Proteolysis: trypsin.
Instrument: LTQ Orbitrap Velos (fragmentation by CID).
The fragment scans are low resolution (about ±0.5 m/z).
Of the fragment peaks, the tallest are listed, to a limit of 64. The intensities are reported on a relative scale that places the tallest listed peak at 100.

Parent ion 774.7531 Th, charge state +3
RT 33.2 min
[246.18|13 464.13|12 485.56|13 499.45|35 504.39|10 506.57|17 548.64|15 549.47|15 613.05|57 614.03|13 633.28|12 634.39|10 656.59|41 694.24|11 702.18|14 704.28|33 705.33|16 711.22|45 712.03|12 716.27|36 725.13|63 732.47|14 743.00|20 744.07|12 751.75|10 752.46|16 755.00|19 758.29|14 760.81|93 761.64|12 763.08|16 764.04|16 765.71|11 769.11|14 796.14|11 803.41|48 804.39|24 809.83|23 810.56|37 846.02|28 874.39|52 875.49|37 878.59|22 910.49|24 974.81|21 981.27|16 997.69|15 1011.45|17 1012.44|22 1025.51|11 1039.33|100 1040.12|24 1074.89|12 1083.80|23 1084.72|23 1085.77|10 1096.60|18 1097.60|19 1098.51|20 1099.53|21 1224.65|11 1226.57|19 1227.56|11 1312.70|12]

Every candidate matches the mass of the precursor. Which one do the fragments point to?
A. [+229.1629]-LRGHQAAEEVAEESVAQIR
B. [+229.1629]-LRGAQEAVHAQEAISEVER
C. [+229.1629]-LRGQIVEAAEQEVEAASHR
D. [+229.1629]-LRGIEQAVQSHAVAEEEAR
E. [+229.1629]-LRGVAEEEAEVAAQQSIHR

Choice D ([+229.1629]-LRGIEQAVQSHAVAEEEAR). Count of matched b and y ions: 5 for A, 8 for B, 9 for C, 28 for D and 3 for E.

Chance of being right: 0.99
Peak annotations:
246.18 → y2
499.45 → b7 2+ or b2
506.57 → y9 2+
613.05 → b9 2+
633.28 → y5
656.59 → b10 2+
704.28 → y6
705.33 → y6 iso1
725.13 → b11 2+
760.81 → b12 2+
763.08 → y14 2+
803.41 → y7
804.39 → y7 iso1
809.83 → b13 2+
874.39 → y8
875.49 → y8 iso1
910.49 → b15 2+
974.81 → b16 2+
997.69 → b7
1011.45 → y9
1039.33 → b17 2+
1074.89 → b18 2+
1096.60 → b8
1098.51 → y10
1224.65 → b9
1226.57 → y11
1227.56 → y11 iso1